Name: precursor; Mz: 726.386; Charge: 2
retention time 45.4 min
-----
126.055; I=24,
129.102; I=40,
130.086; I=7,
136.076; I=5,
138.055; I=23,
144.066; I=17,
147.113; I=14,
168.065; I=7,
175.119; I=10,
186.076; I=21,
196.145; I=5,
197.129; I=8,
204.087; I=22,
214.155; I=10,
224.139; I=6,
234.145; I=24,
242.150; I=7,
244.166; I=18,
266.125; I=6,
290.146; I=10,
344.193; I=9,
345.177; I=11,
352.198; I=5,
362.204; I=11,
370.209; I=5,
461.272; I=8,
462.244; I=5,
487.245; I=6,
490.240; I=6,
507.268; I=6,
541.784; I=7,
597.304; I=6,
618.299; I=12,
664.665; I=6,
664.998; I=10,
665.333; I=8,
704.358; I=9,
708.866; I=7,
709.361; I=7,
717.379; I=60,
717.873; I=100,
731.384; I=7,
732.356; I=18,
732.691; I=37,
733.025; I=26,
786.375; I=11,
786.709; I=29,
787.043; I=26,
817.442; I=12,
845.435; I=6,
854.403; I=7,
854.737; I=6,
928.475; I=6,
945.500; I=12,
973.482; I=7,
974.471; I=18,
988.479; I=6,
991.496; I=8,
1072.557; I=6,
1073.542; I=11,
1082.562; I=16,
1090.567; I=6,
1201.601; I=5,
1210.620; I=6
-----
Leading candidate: QLQHQLNEVQSK, probability 99%
Mods: none
Intensity explained: 57%
Bonds covered: 9 of 11
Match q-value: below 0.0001
Observed mass: 1450.757 Da
Peak identities: y1-18 at 129.102 | y1-17 at 130.086 | y1 at 147.113 | a2 at 214.155 | b2-18 at 224.139 | y2 at 234.145 | b2 at 242.150 | QH internal at 266.125 | y3-18 at 344.193 | y3-17 at 345.177 | b3-18 at 352.198 | y3 at 362.204 | b3 at 370.209 | y4 at 461.272 | b8-18^2 at 487.245 | b4-17 at 490.240 | b4 at 507.268 | y9^2 at 541.784 | y10-17^2 at 597.304 | b5-17 at 618.299 | y6 at 704.358 | prec-18^2 at 717.379 | prec-17^2 at 717.873 | b6-17 at 731.384 | y7 at 817.442 | b7-17 at 845.435 | y8-17 at 928.475 | y8 at 945.500 | b8-18 at 973.482 | b8-17 at 974.471 | b8 at 991.496 | b9-18 at 1072.557 | b9-17 at 1073.542 | y9 at 1082.562 | b9 at 1090.567 | b10-17 at 1201.601 | y10 at 1210.620

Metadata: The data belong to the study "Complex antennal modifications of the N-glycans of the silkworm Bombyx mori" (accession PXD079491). The sample analysed here came from Bombyx mori. Sample conditions: extract: HILIC glycopeptide enrichment, trypsin in-solution digest. Digested with trypsin. The fragmentation method was HCD, and the measurements were made on Q Exactive HF.